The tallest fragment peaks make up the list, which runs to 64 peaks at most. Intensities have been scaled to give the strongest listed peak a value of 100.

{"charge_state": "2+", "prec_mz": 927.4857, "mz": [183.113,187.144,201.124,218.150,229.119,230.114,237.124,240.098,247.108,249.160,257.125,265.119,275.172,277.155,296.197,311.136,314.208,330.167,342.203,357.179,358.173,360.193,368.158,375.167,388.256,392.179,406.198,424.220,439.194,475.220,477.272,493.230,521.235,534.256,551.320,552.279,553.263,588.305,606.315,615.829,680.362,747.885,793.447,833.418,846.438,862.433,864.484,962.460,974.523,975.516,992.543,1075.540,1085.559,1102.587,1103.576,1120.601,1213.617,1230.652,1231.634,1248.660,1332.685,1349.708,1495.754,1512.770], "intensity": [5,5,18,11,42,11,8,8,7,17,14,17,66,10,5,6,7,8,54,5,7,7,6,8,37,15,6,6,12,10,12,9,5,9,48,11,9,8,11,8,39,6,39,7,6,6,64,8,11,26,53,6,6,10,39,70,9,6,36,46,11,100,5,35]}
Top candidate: LDIYTQQQALEYIGAK, firm, 99%
Mods: none
Chemical formula: C84H132N20O27
Intensity explained: 86%
Bond coverage: 13 of 15
Source protein: DNA-directed RNA polymerase III subunit RPC2 (RET1, P22276)
Residues the ladder does not order: L1-D2, A15-K16
Assigned peaks:
* 1349.708 = y12
* 1120.601 = y10
* 275.172 = y3
* 864.484 = y8
* 342.203 = b3
* 992.543 = y9
* 551.320 = y5
* 1248.660 = y11
* 229.119 = b2
* 793.447 = y7
* 1103.576 = y10-NH3
* 680.362 = y6
* 388.256 = y4
* 1231.634 = y11-NH3
* 1512.770 = y13
* 975.516 = y9-NH3
* 201.124 = a2
* 265.119 = internal-YT
* 249.160 = internal-IY-CO
* 392.179 = internal-DIY
* 257.125 = internal-QQ
* 606.315 = b5
* 230.114 = internal-TQ
* 974.523 = y9-H2O
* 1332.685 = y12-NH3
* 218.150 = y2
* 277.155 = internal-IY
* 1102.587 = y10-H2O
* 493.230 = internal-DIYT
* 588.305 = b5-H2O
* 615.829 = y11-H2O++
* 237.124 = internal-YT-CO
* 358.173 = internal-TQQ
* 247.108 = internal-YT-H2O
* 314.208 = a3
* 406.198 = internal-LEY
* 747.885 = y13-H2O++
* 862.433 = b7
* 1230.652 = y11-H2O
* 521.235 = internal-YTQQ
* 1495.754 = y13-NH3

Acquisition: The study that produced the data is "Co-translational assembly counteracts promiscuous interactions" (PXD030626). Derived from Saccharomyces cerevisiae. Recorded for this sample: material: affinity pull-down eluate. enzyme=trypsin. The data come from Orbitrap Fusion Lumos. Where isotope peaks gave a fragment's charge, it was converted to its singly charged m/z.